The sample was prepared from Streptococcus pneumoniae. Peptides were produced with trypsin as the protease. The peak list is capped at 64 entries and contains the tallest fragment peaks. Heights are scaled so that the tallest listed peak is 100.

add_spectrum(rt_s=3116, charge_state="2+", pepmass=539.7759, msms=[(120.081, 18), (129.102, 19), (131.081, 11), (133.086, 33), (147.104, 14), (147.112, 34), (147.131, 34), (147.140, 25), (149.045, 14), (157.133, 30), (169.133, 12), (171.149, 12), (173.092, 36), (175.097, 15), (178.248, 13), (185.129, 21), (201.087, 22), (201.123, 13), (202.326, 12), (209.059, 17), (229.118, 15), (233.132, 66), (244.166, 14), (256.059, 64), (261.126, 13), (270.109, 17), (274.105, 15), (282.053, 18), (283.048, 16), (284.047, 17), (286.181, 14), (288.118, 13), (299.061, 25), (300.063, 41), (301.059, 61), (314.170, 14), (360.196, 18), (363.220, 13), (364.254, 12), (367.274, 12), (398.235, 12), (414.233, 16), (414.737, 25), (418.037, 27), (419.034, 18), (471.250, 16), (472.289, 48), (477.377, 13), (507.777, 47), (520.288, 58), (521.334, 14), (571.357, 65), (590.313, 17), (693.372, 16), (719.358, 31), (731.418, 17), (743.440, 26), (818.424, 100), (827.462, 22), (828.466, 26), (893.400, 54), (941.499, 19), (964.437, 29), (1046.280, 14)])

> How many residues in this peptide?
The peptide is 9 residues long.

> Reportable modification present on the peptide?
Modified: yes (oxidation on M1).

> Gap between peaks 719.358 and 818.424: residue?
Between the peaks lies a gap of 99.066, matching valine (V), for which the residue mass is 99.068.

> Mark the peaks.
y1 (147.112) | y5 (590.313) | y6 (719.358) | y7 (818.424) | b2 (261.126) | b3 (360.196) | y1-H2O (129.102) | a2 (233.132) | prec-CH4SO²⁺ (507.777)

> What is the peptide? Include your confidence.
M(ox)IVEEKADK
P(correct): 95%

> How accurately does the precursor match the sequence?
The computed m/z is 539.7761; the error is therefore -0.3 ppm.

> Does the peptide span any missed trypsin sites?
Missed sites: 1, after K6.